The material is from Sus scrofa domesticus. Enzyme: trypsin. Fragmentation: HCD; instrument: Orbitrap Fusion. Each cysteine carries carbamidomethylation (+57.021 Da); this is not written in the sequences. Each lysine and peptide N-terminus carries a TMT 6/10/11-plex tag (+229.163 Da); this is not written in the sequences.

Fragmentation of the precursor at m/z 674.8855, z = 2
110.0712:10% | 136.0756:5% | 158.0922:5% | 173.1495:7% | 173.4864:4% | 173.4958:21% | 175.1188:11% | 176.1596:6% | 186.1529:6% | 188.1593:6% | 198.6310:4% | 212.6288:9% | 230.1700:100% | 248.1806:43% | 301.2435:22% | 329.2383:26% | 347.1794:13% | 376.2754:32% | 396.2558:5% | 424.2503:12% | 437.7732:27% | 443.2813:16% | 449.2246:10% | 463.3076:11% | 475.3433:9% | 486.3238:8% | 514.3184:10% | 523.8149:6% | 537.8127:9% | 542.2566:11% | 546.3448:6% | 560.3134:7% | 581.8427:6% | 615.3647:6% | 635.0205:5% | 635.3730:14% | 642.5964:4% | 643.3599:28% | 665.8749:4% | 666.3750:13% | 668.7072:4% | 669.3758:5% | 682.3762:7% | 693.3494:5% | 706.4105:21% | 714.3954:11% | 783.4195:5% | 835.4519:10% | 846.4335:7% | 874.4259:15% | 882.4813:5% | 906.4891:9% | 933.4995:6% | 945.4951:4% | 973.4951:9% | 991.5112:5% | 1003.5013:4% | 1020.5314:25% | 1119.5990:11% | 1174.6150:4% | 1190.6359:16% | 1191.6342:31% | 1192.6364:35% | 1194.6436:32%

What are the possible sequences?
VNAEACVK
Confidence: 99%

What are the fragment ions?
230.1700: whole tag, 301.2435: a1, 329.2383: b1, 376.2754: y1, 443.2813: b2, 475.3433: y2, 486.3238: a3, 514.3184: b3, 615.3647: a4, 635.3730: y3, 643.3599: b4, 665.8749: parent-H2O++, 666.3750: parent-NH3++, 706.4105: y4, 714.3954: b5, 835.4519: y5, 846.4335: a6, 874.4259: b6, 906.4891: y6, 945.4951: a7, 973.4951: b7, 1003.5013: y7-NH3, 1020.5314: y7